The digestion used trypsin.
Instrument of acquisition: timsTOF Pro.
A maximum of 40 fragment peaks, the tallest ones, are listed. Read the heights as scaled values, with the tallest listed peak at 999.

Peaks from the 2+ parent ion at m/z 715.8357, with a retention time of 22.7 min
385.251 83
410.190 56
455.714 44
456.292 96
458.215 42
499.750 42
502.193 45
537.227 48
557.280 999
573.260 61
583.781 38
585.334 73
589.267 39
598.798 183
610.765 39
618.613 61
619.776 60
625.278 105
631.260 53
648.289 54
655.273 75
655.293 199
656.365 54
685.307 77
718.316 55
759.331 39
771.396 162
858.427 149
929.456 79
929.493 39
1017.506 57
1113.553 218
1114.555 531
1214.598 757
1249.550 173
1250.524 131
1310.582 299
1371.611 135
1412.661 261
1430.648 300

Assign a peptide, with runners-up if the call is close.
- TDTPSASDAEAPLR | confident

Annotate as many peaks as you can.
ion	m/z
y(11)^2	557.280
y(12)	1214.598
y(11)	1113.553
y(12)-H2O^2	598.798
y(7)	771.396
y(8)	858.427
y(4)	456.292
y(3)	385.251
y(9)	929.456
y(5)	585.334
y(6)	656.365
y(10)-H2O^2	499.750

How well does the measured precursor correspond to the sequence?
The calculated m/z is 715.8415, so the error is -8.1 ppm.

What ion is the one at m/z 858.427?
Peak at m/z 858.427, assigned y(8): the last 8 residues (SDAEAPLR), charge 1+.